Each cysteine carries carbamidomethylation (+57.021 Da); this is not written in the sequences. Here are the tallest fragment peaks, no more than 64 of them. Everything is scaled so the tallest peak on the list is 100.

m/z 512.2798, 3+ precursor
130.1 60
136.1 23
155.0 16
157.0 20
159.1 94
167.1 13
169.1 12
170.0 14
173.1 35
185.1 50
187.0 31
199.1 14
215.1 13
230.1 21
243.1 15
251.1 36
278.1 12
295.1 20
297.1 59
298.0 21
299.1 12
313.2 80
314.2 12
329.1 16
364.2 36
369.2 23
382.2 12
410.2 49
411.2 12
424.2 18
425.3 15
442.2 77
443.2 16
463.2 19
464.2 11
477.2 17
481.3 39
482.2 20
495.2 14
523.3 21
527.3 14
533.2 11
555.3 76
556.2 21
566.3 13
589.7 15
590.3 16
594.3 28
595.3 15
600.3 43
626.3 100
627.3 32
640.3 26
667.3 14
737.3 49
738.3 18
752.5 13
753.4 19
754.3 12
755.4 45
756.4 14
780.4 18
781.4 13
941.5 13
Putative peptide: LPAQLAWEALEQR(+10.01)
P(correct): 99%
Modified residues: a heavy SILAC label on R13; Molecular formula: C63[13C]6H109N15[15N]4O20; Precursor error: -0.2 ppm; Matched intensity: 45%; Order taken from the database: L1-Q4
Peak assignments: 159.1: imm W | 167.1: y1-H2O | 185.1: y1 | 278.1: y4^2+ | 295.1: y2-H2O | 313.2: y2 | 410.2: b4 | 411.2: b4 isotope | 424.2: y3-H2O | 442.2: y3 | 443.2: y3 isotope | 523.3: b5 | 555.3: y4 | 556.2: y4 isotope | 594.3: b6 | 626.3: y5 | 755.4: y6 | 756.4: y6 isotope | 780.4: b7 | 941.5: y7

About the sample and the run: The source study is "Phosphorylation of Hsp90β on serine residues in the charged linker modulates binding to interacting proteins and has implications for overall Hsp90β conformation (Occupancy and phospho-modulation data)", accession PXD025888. The sample comes from Homo sapiens. The instrument used was Orbitrap Fusion. Low-resolution MS/MS; allow 0.5 m/z on fragment masses.